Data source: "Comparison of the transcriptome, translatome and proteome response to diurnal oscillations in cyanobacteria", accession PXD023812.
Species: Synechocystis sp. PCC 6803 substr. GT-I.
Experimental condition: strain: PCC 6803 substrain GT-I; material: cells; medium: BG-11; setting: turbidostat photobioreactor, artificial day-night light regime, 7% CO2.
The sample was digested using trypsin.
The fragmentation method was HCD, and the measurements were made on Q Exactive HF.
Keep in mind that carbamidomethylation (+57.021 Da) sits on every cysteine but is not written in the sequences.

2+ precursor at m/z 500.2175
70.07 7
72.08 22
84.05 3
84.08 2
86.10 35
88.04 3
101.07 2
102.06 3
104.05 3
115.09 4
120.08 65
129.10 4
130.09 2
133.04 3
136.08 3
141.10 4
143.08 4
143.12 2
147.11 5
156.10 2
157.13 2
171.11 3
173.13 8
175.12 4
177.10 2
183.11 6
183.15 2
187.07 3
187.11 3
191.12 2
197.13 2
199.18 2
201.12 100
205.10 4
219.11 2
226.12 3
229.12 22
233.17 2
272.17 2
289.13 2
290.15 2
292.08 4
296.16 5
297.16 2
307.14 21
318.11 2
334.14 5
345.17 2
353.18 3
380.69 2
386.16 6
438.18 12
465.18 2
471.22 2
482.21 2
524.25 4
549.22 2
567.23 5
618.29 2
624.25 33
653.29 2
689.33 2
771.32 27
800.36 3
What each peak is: [(147.11, "y1"), (307.14, "y2"), (438.18, "y3"), (567.23, "y4"), (624.25, "y5"), (771.32, "y6"), (386.16, "y6^2"), (229.12, "b2"), (129.10, "y1-H2O"), (130.09, "y1-NH3"), (289.13, "y2-H2O"), (549.22, "y4-H2O"), (88.04, "a1"), (201.12, "a2"), (177.10, "FG-CO internal"), (187.07, "GE internal"), (205.10, "FG internal"), (292.08, "MC internal"), (318.11, "GEM internal"), (334.14, "FGE internal"), (465.18, "FGEM internal"), (84.05, "imm. E-H2O"), (84.08, "imm. K-NH3"), (86.10, "imm. L/I"), (102.06, "imm. E"), (104.05, "imm. M"), (120.08, "imm. F"), (133.04, "imm. C(cam)")]
Ranking:
1. DLFGEMCK (99%)
Molecular formula: C42H66N10O14S2; Protein match: CRISPR-associated protein Csc3 (slr7011, Q6ZEI7); Residues: 935-942; Order taken from the database: D1-L2